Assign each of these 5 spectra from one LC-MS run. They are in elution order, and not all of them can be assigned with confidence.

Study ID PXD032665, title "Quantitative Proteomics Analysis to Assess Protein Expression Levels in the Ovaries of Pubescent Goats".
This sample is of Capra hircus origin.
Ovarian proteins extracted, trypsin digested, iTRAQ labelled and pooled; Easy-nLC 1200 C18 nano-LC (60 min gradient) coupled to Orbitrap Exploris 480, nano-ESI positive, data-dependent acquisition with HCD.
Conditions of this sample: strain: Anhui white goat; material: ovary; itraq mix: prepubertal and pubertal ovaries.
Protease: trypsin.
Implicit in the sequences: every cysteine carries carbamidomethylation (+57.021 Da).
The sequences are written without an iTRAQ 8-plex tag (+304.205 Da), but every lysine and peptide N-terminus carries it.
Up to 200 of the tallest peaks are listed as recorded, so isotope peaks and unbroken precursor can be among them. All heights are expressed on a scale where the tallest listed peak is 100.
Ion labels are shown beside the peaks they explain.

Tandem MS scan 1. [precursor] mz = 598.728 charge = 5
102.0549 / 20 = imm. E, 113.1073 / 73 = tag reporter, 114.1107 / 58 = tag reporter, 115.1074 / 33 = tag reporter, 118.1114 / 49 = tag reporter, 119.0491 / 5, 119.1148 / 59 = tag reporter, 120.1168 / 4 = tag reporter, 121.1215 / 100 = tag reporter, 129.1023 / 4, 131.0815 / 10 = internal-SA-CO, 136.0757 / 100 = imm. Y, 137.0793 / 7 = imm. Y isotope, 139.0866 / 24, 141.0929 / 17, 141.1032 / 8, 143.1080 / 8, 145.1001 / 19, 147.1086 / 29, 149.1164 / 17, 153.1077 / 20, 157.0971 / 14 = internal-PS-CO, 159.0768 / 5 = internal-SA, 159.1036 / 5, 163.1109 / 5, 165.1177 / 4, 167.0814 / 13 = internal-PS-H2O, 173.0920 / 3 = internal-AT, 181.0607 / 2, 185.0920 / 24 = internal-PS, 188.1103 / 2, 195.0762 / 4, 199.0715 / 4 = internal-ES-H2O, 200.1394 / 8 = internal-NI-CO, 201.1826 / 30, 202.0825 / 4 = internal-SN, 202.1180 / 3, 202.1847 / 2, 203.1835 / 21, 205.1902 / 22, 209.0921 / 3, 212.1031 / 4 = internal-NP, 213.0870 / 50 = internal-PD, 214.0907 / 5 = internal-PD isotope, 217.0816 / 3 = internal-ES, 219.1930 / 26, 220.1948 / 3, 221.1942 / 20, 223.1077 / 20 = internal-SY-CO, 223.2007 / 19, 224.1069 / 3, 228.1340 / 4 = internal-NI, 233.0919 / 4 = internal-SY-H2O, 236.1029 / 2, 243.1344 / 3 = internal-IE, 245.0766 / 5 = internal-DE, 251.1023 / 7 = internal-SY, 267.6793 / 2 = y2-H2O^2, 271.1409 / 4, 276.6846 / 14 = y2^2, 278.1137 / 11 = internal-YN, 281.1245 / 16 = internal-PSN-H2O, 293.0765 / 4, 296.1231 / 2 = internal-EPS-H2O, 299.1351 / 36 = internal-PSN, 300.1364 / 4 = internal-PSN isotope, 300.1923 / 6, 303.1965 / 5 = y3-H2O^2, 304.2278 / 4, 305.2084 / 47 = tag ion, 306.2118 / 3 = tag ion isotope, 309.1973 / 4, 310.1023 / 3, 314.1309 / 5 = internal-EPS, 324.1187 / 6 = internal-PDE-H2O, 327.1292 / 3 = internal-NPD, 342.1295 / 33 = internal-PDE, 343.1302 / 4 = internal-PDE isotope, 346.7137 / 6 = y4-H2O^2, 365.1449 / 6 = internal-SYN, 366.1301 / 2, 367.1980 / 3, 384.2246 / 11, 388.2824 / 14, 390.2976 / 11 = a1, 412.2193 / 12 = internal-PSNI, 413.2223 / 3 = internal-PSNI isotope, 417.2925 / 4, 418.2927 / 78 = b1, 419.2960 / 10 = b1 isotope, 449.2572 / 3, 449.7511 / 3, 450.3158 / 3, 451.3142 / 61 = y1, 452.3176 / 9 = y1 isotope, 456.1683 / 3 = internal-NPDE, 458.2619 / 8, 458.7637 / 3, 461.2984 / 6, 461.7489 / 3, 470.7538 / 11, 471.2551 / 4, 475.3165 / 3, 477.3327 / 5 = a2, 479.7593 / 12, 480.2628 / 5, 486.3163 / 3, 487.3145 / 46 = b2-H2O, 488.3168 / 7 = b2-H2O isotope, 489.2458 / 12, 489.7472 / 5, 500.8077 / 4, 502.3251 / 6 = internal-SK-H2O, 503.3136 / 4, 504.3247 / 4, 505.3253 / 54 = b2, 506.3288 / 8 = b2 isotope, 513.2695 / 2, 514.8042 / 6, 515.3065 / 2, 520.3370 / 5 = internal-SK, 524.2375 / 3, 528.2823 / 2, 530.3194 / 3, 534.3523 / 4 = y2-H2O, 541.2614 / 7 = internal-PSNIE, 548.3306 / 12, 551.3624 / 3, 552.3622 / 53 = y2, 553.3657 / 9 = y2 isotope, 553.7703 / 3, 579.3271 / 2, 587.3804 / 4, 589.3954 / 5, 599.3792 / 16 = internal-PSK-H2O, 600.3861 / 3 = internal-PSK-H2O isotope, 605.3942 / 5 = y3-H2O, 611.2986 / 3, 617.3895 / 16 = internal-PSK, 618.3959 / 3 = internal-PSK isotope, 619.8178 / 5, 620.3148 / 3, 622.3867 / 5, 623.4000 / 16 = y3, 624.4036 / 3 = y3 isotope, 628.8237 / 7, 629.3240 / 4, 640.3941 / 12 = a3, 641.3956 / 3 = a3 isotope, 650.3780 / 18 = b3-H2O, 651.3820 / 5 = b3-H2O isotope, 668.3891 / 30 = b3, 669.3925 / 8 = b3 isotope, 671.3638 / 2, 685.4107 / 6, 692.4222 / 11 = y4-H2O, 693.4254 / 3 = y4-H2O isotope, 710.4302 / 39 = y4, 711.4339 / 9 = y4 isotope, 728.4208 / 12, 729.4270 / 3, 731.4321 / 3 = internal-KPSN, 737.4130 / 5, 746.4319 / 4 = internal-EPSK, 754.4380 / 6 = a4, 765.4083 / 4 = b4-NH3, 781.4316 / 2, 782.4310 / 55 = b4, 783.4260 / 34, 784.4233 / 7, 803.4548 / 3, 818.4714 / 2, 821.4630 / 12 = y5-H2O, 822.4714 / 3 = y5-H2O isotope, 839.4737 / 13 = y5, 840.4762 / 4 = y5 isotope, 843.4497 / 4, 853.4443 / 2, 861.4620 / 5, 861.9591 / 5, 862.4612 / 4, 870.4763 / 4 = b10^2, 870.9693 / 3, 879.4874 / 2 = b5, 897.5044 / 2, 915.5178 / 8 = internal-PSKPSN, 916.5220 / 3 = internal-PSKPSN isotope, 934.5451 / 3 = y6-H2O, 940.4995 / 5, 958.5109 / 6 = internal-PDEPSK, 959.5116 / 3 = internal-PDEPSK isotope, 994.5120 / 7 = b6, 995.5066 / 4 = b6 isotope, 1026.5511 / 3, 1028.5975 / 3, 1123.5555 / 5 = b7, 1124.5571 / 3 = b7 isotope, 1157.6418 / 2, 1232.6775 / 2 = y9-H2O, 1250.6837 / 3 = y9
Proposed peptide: ISYNPDEPSKPSNIESATK
Assignment confidence: 99%
Close rivals: none in contention
Modified residues: only the fixed ones; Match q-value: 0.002; Measured neutral mass: 2988.604 Da

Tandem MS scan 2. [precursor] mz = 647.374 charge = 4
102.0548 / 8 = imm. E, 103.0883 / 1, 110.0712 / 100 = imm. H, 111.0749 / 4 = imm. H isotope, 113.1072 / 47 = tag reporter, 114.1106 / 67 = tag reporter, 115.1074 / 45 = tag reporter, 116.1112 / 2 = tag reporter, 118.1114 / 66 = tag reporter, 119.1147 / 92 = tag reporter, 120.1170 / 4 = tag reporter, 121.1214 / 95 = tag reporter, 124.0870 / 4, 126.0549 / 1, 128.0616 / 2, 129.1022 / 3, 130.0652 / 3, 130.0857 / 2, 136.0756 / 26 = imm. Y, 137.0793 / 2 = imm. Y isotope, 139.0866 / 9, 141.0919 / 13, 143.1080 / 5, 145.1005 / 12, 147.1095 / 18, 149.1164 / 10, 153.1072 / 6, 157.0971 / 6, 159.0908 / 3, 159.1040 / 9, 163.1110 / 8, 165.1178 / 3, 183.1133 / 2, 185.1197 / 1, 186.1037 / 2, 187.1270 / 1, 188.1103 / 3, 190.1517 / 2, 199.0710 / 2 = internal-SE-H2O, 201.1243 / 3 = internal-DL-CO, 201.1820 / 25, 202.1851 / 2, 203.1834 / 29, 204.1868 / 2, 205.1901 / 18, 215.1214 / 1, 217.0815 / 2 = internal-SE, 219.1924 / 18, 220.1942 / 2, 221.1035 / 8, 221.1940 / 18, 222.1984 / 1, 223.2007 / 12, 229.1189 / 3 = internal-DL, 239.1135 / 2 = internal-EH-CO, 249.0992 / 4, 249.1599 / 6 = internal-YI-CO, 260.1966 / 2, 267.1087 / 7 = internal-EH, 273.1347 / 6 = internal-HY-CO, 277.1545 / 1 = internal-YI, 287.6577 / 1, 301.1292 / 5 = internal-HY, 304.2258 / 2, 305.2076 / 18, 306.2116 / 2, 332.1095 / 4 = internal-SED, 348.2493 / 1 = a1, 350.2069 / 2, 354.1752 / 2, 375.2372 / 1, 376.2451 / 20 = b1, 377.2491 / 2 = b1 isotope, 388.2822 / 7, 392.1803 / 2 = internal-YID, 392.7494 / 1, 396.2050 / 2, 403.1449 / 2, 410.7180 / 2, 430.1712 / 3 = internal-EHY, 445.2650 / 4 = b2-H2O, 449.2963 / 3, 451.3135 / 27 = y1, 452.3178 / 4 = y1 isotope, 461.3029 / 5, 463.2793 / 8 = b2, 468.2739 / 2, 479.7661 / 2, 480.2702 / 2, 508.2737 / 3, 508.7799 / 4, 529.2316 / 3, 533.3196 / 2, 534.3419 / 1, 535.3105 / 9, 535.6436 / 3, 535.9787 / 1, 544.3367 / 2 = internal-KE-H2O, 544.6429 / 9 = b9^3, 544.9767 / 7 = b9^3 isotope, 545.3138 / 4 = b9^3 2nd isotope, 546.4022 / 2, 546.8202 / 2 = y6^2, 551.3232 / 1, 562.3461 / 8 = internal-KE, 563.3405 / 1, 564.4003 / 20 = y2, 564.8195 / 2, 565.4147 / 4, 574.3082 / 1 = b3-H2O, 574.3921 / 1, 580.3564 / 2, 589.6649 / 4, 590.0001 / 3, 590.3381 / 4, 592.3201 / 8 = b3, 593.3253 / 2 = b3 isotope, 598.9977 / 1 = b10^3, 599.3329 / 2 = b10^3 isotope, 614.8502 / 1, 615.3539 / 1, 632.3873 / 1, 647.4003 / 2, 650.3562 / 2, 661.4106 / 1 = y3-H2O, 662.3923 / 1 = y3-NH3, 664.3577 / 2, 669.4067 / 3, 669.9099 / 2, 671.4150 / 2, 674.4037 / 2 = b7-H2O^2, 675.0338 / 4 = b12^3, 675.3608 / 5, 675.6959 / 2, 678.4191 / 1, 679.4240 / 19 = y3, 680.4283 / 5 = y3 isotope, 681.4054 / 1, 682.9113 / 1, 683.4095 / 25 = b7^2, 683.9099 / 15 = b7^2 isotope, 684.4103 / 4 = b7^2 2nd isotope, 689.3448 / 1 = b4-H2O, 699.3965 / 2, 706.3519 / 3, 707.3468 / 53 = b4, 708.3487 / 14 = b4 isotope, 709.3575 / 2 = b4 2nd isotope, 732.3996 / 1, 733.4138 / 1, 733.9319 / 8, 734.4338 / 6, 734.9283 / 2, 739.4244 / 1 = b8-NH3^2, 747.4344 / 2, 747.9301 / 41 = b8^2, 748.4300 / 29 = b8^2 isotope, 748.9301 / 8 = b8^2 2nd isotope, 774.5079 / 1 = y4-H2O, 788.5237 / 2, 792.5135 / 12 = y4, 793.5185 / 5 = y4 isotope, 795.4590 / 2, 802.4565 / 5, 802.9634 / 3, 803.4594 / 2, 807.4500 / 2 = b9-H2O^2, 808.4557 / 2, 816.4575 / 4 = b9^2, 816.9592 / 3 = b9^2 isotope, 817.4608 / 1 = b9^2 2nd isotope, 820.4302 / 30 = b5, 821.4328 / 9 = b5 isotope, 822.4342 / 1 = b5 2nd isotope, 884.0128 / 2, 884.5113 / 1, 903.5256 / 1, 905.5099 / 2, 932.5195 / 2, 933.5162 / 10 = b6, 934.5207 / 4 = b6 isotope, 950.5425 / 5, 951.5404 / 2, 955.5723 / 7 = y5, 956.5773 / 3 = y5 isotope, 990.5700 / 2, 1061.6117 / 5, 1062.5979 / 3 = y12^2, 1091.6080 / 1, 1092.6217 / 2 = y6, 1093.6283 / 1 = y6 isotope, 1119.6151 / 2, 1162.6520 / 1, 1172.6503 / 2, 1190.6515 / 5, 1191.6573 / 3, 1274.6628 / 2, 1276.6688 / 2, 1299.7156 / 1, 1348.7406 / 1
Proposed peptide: ASEDLLKEHYIDLK
Assignment confidence: 99%
Close rivals: none in contention
Modified residues: only the fixed ones; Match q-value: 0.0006; Measured neutral mass: 2585.467 Da

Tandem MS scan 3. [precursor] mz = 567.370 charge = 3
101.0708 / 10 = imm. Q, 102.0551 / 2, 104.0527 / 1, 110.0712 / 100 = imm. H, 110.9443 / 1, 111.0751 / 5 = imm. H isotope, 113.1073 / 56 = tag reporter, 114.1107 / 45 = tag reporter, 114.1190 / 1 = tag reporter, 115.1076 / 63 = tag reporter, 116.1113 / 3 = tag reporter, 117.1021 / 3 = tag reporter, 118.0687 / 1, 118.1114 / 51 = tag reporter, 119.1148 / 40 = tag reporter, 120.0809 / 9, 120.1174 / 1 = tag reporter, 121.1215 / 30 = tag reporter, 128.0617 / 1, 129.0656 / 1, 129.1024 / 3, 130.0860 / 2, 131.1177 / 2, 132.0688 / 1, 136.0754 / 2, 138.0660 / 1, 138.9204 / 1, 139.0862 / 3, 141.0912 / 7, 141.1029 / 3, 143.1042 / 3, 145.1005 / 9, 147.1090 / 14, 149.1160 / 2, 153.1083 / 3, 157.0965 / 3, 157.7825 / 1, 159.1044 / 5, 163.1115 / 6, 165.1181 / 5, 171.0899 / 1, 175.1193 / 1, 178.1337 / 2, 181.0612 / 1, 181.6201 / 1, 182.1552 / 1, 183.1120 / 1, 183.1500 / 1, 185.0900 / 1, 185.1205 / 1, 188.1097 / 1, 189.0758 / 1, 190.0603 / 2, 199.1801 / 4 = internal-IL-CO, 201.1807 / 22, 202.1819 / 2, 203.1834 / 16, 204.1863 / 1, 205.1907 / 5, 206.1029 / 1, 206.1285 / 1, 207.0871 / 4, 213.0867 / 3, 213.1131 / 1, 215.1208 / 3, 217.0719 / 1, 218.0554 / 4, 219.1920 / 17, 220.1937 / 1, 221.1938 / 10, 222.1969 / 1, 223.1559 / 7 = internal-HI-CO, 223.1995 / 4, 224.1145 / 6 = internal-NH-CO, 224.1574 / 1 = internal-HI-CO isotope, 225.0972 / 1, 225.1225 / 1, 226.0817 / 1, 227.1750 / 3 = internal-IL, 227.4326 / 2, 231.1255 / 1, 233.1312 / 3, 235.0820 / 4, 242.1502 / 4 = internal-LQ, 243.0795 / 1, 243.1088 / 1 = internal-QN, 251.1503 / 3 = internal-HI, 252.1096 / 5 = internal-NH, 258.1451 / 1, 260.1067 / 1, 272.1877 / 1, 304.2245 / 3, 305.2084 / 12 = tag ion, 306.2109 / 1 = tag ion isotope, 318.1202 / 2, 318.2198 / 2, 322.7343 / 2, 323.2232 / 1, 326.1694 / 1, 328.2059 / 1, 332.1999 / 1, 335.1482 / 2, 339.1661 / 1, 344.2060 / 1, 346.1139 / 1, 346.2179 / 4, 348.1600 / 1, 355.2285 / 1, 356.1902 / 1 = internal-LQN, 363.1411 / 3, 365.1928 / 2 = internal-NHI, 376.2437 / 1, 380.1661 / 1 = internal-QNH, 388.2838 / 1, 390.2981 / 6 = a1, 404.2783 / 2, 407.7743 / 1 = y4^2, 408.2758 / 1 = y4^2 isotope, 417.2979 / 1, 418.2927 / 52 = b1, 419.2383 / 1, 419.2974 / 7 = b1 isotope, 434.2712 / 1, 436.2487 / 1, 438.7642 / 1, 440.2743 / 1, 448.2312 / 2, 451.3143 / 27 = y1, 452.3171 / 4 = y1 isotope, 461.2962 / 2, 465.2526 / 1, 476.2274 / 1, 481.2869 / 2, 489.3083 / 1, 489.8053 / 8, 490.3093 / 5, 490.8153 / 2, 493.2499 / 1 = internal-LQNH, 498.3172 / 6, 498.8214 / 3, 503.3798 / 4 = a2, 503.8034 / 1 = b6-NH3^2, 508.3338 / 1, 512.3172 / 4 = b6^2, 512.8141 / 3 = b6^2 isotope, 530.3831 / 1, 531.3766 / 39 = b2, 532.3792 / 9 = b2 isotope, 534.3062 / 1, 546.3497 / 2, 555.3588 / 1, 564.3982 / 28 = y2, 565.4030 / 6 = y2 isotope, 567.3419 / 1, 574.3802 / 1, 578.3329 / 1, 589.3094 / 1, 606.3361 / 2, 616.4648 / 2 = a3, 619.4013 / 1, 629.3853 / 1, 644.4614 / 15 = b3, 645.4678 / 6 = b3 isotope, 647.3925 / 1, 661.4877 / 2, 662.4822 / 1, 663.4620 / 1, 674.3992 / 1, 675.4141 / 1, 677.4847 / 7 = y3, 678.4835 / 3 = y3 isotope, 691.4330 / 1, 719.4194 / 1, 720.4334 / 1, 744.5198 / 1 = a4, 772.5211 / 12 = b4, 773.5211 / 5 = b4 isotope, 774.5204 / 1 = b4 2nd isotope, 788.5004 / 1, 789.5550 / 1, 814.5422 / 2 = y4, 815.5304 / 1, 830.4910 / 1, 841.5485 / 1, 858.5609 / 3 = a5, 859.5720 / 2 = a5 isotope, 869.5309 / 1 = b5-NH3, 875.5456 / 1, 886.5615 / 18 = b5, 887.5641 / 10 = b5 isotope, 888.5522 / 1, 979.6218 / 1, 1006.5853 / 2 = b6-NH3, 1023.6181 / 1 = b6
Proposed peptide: LILQNHILK
Assignment confidence: 99%
Close rivals: none in contention
Modified residues: only the fixed ones; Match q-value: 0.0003; Measured neutral mass: 1699.088 Da

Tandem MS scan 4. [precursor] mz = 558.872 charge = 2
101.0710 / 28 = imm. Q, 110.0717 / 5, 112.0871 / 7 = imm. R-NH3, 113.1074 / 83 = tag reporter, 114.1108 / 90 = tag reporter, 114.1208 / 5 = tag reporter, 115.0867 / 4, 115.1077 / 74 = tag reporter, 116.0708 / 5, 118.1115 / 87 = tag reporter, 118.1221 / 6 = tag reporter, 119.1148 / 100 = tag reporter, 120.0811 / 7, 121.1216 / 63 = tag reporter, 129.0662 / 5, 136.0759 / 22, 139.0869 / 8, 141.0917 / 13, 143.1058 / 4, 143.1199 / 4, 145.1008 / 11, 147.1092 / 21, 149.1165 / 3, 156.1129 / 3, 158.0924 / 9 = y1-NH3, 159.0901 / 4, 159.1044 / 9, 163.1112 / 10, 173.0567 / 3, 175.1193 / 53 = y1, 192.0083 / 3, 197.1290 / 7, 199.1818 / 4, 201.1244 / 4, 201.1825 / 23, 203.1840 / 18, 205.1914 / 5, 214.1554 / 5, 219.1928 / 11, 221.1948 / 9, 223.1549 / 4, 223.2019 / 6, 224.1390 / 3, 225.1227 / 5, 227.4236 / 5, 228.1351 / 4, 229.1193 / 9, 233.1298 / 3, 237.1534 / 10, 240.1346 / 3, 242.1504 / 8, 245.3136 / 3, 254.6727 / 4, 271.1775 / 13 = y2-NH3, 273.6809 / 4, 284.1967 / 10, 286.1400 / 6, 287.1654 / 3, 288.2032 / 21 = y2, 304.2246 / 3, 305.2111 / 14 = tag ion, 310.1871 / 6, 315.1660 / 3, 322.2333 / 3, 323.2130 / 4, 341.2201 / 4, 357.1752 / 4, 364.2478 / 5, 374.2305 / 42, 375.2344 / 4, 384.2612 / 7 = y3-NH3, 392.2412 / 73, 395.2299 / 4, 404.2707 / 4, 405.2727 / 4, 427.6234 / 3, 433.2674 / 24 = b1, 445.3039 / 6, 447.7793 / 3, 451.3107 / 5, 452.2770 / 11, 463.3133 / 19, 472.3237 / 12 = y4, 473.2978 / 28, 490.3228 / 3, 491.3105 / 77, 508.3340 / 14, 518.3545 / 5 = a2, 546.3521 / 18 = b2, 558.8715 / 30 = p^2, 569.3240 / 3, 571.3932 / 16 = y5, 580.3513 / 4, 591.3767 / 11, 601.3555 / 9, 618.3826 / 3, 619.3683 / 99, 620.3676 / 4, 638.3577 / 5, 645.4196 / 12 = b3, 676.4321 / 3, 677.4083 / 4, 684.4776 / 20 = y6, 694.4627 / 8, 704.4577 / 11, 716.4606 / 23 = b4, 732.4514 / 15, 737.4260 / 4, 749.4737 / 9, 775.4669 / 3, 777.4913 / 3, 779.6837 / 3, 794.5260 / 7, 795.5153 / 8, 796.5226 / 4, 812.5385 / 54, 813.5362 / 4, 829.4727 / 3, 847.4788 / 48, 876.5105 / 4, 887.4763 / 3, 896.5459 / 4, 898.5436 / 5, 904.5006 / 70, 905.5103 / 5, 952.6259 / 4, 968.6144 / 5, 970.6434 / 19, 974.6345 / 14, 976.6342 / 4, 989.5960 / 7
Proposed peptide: QLVALLR
Assignment confidence: 65%
Close rivals: QLVALIR (prob. 35%)
The I/L forms fit the peaks equally well.
Measured neutral mass: 1115.729 Da

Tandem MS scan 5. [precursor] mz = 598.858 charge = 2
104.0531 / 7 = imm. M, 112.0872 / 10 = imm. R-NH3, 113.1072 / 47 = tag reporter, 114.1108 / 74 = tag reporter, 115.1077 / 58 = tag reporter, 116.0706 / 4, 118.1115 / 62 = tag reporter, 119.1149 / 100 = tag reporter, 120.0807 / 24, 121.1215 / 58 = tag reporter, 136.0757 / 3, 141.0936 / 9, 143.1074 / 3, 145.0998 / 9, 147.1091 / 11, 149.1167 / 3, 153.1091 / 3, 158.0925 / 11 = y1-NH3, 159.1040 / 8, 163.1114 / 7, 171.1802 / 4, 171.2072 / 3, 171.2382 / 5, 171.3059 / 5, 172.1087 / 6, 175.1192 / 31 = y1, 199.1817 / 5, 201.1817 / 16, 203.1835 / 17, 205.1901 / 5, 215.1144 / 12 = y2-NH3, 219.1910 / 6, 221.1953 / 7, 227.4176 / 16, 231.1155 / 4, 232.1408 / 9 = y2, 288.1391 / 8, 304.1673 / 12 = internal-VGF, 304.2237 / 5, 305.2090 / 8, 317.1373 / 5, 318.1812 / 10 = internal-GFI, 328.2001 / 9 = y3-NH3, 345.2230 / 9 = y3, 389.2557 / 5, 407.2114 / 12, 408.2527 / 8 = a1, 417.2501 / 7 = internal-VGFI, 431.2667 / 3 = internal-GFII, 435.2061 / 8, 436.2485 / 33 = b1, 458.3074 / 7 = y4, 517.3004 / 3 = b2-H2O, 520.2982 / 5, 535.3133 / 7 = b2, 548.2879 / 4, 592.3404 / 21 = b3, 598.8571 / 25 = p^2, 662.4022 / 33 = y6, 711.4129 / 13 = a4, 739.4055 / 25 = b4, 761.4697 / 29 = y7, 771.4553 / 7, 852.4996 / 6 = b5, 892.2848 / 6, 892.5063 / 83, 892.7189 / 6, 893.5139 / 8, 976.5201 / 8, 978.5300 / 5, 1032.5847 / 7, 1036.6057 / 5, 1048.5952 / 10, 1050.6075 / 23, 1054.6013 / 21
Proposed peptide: MVGFIIGR
Assignment confidence: 99%
Close rivals: none in contention
Modified residues: only the fixed ones; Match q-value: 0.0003; Measured neutral mass: 1195.701 Da